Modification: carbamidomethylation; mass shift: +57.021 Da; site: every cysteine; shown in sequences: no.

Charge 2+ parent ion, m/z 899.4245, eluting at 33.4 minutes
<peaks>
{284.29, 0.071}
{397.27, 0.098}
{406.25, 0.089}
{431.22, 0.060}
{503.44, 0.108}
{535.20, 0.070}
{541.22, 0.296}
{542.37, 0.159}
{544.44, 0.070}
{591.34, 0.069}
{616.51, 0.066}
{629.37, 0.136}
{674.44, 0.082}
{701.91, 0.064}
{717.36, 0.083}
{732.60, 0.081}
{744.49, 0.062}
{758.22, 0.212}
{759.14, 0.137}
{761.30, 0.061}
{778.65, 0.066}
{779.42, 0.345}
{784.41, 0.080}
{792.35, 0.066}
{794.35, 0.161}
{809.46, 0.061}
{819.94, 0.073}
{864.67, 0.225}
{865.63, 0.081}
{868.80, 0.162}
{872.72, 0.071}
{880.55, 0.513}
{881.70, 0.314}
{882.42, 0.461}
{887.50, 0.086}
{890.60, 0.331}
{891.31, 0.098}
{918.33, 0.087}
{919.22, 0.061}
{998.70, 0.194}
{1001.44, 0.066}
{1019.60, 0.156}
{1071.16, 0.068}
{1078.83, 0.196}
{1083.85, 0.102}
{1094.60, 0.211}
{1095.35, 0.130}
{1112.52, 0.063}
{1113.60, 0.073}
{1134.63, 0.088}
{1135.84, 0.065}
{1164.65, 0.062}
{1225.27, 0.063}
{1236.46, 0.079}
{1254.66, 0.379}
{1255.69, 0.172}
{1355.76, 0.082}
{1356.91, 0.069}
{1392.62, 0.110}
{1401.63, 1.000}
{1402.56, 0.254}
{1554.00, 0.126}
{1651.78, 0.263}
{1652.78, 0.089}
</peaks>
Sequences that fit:
- VLAIFCDVTDEECVK, 99%
Backbone bonds with an ion: 10 of 14
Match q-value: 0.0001
Observed mass: 1796.834 Da
Residues the ladder does not order: V1-A3, D7-V8, C13-V14
Peak identities: 406.25 = y3 +CVK | 535.20 = y4 +E | 779.42 = y6 +DE | 880.55 = y7 +T | 1094.60 = y9 +DV | 1254.66 = y10 +C | 1401.63 = y11 +F | 758.22 = y12++ +I | 284.29 = b3 +VLA | 397.27 = b4 +I | 544.44 = b5 +F | 1019.60 = b9 | 1134.63 = b10 +D | 1392.62 = b12 +EE | 1651.78 = b14 +CV | 761.30 = y6-H2O | 1236.46 = y10-H2O | 784.41 = y13-H2O++ | 890.60 = prec-H2O++ | 891.31 = prec-NH3++ | 881.70 = y7 isotope | 1255.69 = y10 isotope | 1402.56 = y11 isotope | 1652.78 = b14 isotope

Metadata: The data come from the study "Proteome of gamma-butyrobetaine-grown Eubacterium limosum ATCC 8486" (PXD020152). The sample was sourced from Eubacterium limosum. The sample: strain: ATCC 8486; genome: CP019962.1; material: cells; treatment: gamma-butyrobetaine as growth substrate; dose: 50 mM; medium: defined anaerobic low salt medium. The sample was digested using trypsin. The spectra were recorded on Orbitrap Fusion. Fragment tolerance: 0.5 m/z.